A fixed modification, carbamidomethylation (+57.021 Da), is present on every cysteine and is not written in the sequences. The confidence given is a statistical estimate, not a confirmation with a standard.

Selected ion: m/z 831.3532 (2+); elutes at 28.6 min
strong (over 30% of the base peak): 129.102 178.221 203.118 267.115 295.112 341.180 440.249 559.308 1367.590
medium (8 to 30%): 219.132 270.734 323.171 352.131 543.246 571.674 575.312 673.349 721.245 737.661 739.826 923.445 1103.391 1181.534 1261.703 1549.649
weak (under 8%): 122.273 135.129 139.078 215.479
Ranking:
1. M[Oxidation]FGEEESYNPDKVT, 99%
Modifications: oxidation on M1
Elemental formula: C71H104N16O28S
Precursor error: -0.5 ppm
Intensity explained: 65%
Cleavages seen: 7 of 13
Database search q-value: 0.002
Precursor neutral mass: 1660.692 Da
Termini: one end was not made by the enzyme
Residues the ladder does not order: M1-F2, S7-Y8, P10-K12, V13-T14
Fragment assignments: y2 at 219.132; a2 at 267.115; b2 at 295.112; internal PDK at 341.180; b3 at 352.131; internal PDKV at 440.249; y5 at 559.308; y6 at 673.349; b6-H2O at 721.245; y8 at 923.445; b9 at 1103.391; y10 at 1181.534; y12 at 1367.590

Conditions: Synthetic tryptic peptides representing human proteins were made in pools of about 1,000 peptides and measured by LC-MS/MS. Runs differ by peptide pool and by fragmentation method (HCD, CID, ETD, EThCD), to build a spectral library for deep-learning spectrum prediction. Recorded for this sample: run type: standard; material: synthetic tryptic peptide pool. Fragmentation: HCD; instrument: Orbitrap Fusion ETD. These are synthetic peptides, not a digest.